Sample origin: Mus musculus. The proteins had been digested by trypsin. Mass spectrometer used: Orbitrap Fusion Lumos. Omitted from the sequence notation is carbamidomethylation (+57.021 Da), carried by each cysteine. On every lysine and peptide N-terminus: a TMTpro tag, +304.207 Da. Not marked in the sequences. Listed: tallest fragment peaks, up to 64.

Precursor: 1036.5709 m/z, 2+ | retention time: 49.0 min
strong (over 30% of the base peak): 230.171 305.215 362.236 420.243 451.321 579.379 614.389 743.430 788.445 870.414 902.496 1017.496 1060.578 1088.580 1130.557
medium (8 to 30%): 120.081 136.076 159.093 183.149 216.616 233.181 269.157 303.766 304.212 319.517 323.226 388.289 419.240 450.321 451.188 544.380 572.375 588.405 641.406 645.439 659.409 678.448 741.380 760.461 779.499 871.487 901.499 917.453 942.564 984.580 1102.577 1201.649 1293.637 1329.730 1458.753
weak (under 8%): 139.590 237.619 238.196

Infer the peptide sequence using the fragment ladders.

The precursor sits at m/z 1036.5709 with charge 2+, so the neutral mass is 2071.127 Da.

y series, read from the C-terminus, beginning at water plus a proton (19.018):
y1 451.321: +432.303 = K(+304.21)
y2 614.389: +163.068 = Y
y3 743.430: +129.041 = E
y4 871.487: +128.057 = Q
y5 984.580: +113.093 = L/I
Subtracting the last y ion from MH+: 1087.55 = residues not identified by this step

The b series goes from the N-terminus, and its starting value is a proton (1.007):
b1 362.236: +361.229 = G with the terminal +304.21
b3 572.375: +210.139 = a gap (could be L/I + P, in either order)
b4 659.409: +87.034 = S
b5 788.445: +129.036 = E
b6 902.496: +114.051 = N
b7 1088.580: +186.084 = W
b8 1201.649: +113.069 = L/I
b10 1458.753: +257.104 = a gap (could be A + W, or E + Q, in either order)
MH+ minus water minus the last b ion: 595.37 = a gap (could be K(+304.21) + Y, in either order)

These singly charged ions give only part of the sequence: G[gap 210.139]SENWLQEYK. L = Leu or Ile.

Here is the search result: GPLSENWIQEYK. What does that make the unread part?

PL weighs 210.137, for the gap of 210.139.
The peptide's calculated mass is 2071.124 Da.

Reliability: 0.99
Identified fragments: 451.32 y1 +K | 614.39 y2 +Y | 743.43 y3 +E | 871.49 y4 +Q | 984.58 y5 +I | 362.24 b1 +G | 572.38 b3 +PL | 659.41 b4 +S | 788.45 b5 +E | 902.50 b6 +N | 1088.58 b7 +W | 1201.65 b8 +I | 1329.73 b9 +Q | 1458.75 b10 +E | 641.41 b4-H2O | 544.38 a3 | 760.46 a5 | 1060.58 a7 | 136.08 imm Y | 159.09 imm W | 305.22 intact tag